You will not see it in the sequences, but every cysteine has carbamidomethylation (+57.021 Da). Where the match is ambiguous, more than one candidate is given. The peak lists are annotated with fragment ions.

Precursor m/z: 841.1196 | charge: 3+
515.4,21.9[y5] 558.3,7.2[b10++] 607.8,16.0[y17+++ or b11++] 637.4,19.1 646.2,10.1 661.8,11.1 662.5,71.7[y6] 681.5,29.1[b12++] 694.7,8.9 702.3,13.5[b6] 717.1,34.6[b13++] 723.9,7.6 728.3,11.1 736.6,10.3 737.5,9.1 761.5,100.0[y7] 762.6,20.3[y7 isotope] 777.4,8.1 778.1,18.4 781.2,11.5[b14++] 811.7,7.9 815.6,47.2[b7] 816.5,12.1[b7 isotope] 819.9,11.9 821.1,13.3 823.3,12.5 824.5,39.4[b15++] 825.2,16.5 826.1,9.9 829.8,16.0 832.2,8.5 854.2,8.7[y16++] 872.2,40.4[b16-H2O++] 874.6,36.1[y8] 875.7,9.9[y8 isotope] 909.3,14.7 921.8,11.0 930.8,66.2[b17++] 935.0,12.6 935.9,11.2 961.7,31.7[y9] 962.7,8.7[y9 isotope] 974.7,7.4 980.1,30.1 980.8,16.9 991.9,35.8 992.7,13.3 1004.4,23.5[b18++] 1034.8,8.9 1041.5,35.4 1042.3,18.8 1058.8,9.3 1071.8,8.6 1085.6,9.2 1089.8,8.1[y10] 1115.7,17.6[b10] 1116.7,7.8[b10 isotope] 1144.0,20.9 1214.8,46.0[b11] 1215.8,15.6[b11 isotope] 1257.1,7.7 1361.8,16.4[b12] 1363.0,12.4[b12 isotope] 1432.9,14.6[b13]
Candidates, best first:
1) (pyro)-QFSDQLLSRGVFAQSIVFPTVAK | firm
PTMs: cyclisation to pyroglutamate on the N-terminus
Cleavages seen: 11 of 22
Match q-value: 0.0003
Species: Bacillus subtilis
Measured neutral mass: 2520.337 Da

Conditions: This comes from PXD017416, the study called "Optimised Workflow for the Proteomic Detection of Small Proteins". The sample comes from Bacillus subtilis subsp. subtilis str. 168. Peptides were generated by digestion with trypsin. MS/MS fragmentation: CID. Fragments were measured at unit resolution, so match them within 0.5 m/z.